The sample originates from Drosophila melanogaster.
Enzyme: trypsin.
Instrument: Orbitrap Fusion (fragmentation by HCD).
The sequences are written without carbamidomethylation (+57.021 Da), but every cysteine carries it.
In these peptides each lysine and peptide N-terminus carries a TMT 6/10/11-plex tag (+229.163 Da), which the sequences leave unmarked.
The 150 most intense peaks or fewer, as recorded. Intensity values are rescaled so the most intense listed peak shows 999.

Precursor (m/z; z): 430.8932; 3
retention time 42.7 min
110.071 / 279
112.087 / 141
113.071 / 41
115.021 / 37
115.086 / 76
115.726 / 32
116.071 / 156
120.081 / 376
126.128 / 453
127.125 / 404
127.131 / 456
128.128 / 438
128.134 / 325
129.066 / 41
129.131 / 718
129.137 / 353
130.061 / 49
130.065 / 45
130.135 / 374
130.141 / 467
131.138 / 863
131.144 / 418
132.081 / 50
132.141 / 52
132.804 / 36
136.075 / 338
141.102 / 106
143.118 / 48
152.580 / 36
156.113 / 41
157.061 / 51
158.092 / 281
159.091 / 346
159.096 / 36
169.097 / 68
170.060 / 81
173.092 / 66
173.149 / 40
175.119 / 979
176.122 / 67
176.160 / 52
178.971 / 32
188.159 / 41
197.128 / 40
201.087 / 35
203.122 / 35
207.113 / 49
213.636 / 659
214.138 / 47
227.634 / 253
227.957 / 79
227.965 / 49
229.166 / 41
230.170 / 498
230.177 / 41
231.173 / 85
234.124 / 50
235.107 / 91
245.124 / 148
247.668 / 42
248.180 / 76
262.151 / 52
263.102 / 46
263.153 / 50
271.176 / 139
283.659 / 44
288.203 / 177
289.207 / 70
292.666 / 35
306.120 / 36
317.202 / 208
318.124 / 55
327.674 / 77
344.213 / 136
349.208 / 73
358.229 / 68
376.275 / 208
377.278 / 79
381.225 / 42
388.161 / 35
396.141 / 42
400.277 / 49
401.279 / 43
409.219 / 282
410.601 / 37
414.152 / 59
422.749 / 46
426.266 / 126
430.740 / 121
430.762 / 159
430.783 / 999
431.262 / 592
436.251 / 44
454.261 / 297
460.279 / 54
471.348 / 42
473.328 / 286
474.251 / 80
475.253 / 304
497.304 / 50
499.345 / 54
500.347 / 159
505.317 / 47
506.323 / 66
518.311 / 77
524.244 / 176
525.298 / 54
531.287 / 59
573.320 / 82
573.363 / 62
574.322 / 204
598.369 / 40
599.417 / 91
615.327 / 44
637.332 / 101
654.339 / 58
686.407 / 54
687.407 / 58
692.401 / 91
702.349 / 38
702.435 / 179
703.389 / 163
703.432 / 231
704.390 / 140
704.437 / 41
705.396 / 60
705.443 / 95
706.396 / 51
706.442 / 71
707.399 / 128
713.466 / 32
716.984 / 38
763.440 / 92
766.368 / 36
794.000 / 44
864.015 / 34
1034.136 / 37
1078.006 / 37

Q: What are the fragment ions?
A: [(110.071, "H immonium"), (112.087, "R-NH3 immonium"), (120.081, "F immonium"), (126.128, "reporter ion"), (127.125, "reporter ion"), (127.131, "reporter ion"), (128.128, "reporter ion"), (128.134, "reporter ion"), (129.131, "reporter ion"), (129.137, "reporter ion"), (130.135, "reporter ion"), (130.141, "reporter ion"), (131.138, "reporter ion"), (131.144, "reporter ion"), (132.141, "reporter ion iso1"), (158.092, "y1-NH3"), (159.096, "y1-NH3 iso1"), (175.119, "y1"), (176.122, "y1 iso1"), (227.634, "b2 2+"), (230.170, "cleaved tag"), (231.173, "cleaved tag iso1"), (245.124, "y2-NH3"), (262.151, "y2"), (317.202, "b1"), (327.674, "b4 2+"), (409.219, "y3"), (426.266, "a2"), (436.251, "b2-H2O"), (454.261, "b2"), (497.304, "a3"), (524.244, "y4"), (525.298, "b3"), (637.332, "y5"), (654.339, "b4"), (766.368, "y6")]

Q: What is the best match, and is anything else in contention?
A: SHAEIDFSR
Reliability: confident